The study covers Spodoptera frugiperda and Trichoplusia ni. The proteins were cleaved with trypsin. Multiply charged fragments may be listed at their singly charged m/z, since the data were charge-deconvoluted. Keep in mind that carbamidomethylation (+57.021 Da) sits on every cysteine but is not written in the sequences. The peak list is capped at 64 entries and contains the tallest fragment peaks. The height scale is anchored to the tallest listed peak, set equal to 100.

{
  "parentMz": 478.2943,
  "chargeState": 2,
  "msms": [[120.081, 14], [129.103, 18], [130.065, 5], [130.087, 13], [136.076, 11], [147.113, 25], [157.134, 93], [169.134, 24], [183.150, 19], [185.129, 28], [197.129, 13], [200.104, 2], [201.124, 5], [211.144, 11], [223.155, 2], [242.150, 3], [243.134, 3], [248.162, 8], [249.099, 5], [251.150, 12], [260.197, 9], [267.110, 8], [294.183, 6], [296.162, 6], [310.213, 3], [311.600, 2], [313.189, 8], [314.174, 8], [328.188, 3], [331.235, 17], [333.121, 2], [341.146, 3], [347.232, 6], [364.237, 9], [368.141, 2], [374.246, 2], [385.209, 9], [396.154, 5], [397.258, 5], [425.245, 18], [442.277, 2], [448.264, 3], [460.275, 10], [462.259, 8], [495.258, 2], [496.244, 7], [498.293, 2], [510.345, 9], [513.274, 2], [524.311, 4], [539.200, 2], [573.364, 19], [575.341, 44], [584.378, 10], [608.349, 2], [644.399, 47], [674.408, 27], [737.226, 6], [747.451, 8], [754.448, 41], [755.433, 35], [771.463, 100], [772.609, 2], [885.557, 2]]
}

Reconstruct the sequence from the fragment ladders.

In neutral form, the 2+ precursor at m/z 478.2943 has a mass of 954.574 Da.

y ladder from the C-terminus, baseline water + proton = 19.018:
y1 147.113: +128.095 = K
y2 248.162: +101.049 = T
y3 347.232: +99.070 = V
y4 462.259: +115.027 = D
y5 575.341: +113.082 = L/I
y6 674.408: +99.067 = V
y7 771.463: +97.055 = P
Delta mass, final y ion to intact peptide (MH+): 184.12 = possibly A + L/I

What the steps support is <184.12>PVLDVTK; they leave the rest open. L stands for leucine or isoleucine, which have the same mass.

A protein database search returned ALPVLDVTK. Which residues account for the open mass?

184.12: AL, 184.121 by calculation
The whole peptide comes to 954.575 Da, against 954.574 measured.

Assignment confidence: 99%
Interpreted peaks:
mz,ion
771.463,y7
157.134,a2
575.341,y5
185.129,b2
674.408,y6
147.113,y1
169.134,internal PV-CO
183.150,internal LP-CO
129.103,y1-H2O
197.129,internal PV
130.087,y1-NH3
211.144,internal LP
462.259,y4
248.162,y2
347.232,y3
201.124,internal VT
524.311,internal PVLDV
328.188,internal VLD
310.213,internal LPV